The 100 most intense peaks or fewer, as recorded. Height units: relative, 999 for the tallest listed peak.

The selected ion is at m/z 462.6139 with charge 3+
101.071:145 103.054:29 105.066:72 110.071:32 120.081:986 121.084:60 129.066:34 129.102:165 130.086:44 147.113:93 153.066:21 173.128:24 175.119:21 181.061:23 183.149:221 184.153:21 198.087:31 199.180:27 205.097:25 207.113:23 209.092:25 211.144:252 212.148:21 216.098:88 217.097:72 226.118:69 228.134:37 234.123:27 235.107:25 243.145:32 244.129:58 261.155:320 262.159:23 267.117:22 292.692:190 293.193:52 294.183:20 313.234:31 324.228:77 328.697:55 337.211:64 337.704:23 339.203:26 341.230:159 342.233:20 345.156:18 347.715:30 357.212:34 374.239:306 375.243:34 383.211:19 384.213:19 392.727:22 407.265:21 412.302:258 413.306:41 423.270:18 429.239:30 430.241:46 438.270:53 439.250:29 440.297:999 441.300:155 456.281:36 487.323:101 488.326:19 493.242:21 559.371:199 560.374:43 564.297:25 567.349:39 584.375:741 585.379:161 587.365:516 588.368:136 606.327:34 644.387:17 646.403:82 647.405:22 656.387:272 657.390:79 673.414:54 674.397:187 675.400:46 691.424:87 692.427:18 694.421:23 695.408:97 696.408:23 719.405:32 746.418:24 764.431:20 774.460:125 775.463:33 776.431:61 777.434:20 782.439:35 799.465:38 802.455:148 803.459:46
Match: RLAVFSQPIINK
Probability: 99%
Not ruled out: none
Molecular formula: C64H108N18O16; Backbone bonds with an ion: 9 of 11; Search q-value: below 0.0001; Source protein: Ryanodine receptor 2 (RYR2, Q92736); Location: 3298-3309; Protein's organism: Homo sapiens; Measured neutral mass: 1384.820 Da
Annotation: {"147.113": "y1", "261.155": "y2", "374.239": "y3", "487.323": "y4", "584.375": "y5", "292.692": "y5 2+", "799.465": "y7", "341.230": "b3", "440.297": "b4", "587.365": "b5", "294.183": "b5 2+", "674.397": "b6", "337.704": "b6 2+", "802.455": "b7", "129.102": "y1-H2O", "130.086": "y1-NH3", "243.145": "y2-H2O", "244.129": "y2-NH3", "357.212": "y3-NH3", "567.349": "y5-NH3", "695.408": "y6-NH3", "782.439": "y7-NH3", "423.270": "b4-NH3", "656.387": "b6-H2O", "328.697": "b6-H2O 2+", "392.727": "b7-H2O 2+", "313.234": "a3", "412.302": "a4", "559.371": "a5", "646.403": "a6", "774.460": "a7", "183.149": "int(PI-CO)", "198.087": "int(SQ-H2O)", "207.113": "int(FS-CO)", "211.144": "int(PI)", "216.098": "int(SQ)", "217.097": "int(FS-H2O)", "226.118": "int(QP)", "228.134": "int(IN)", "235.107": "int(FS)", "324.228": "int(PII)", "339.203": "int(QPI)", "438.270": "int(PIIN)", "101.071": "imm Q", "120.081": "imm F", "121.084": "imm F M+1", "184.153": "int(PI-CO) M+1", "212.148": "int(PI) M+1", "262.159": "y2 M+1", "293.193": "y5 2+ M+1", "342.233": "b3 M+1", "375.243": "y3 M+1", "413.306": "a4 M+1", "441.300": "b4 M+1", "488.326": "y4 M+1", "560.374": "a5 M+1", "585.379": "y5 M+1", "588.368": "b5 M+1", "647.405": "a6 M+1", "657.390": "b6-H2O M+1", "675.400": "b6 M+1", "696.408": "y6-NH3 M+1", "775.463": "a7 M+1", "803.459": "b7 M+1"}

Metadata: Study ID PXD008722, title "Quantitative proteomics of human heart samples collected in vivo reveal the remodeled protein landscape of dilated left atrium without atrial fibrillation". Source species: Homo sapiens. Conditions of this sample: material: right atrium biopsy; clinical group: mitral valve regurgitation; fraction: 6. The digestion used trypsin. The mass spectrometer used was Q Exactive, with HCD as the fragmentation method.